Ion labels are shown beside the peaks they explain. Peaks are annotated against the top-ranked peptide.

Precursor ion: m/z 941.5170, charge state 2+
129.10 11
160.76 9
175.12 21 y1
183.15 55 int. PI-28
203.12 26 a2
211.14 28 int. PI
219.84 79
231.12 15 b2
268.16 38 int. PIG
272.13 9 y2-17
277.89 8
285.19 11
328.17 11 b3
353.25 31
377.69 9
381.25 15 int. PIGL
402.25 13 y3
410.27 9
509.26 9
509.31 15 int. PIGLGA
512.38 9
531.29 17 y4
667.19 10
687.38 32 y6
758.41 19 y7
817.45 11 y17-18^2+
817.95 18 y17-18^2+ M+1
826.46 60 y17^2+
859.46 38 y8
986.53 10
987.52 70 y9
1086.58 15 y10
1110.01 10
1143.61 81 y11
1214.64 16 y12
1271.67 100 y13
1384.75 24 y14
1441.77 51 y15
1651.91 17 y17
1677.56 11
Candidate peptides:
#1 MVPIGLGAGVQTAGVEINR, 99%
Chemical formula: C81H140N24O25S
Bond coverage: 15 of 18
Precursor neutral mass: 1881.019 Da

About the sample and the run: Sample details: organism: Homo sapiens; material: ancient dental calculus; protein fraction: insoluble (GuHCl). Digested with trypsin.